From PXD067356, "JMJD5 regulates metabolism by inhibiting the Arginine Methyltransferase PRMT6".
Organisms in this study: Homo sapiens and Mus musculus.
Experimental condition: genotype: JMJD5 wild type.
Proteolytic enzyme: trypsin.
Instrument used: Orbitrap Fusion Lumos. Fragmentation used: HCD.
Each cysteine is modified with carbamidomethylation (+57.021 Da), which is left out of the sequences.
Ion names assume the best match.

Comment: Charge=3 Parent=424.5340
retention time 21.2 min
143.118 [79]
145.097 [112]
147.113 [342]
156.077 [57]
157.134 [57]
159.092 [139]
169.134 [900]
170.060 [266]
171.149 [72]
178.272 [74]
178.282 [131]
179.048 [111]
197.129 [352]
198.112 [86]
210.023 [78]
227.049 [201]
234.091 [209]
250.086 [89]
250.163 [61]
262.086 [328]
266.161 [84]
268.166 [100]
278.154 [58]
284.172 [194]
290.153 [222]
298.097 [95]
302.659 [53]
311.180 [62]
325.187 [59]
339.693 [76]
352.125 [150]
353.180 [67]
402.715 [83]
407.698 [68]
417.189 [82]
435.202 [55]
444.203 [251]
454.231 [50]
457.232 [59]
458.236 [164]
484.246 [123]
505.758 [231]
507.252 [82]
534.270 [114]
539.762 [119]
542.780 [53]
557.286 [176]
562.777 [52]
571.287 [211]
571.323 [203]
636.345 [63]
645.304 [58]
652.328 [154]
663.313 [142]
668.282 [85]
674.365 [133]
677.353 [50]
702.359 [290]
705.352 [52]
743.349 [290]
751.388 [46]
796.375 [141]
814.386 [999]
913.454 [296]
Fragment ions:
147.113 → y1+
284.172 → y2+
444.203 → y3+
557.286 → y4+
743.349 → y6+
814.386 → y7+
407.698 → y7++
913.454 → y8+
457.232 → y8++
505.758 → y9++
262.086 → b2+
266.161 → y2-H2O+
796.375 → y7-H2O+
234.091 → a2+
268.166 → int(PVA)
325.187 → int(PVAG)
454.231 → int(PVAGE)
Ranking:
1) TCPVAGEICHK 99%
Elemental formula: C52H86N16O17S2; Intensity explained: 39%; Bonds covered: 8 of 10; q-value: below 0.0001; Protein match: Small G protein signaling modulator 2 (SGSM2, O43147); Precursor neutral mass: 1270.580 Da; Stretches of unproven order: T1-C2, G6-E7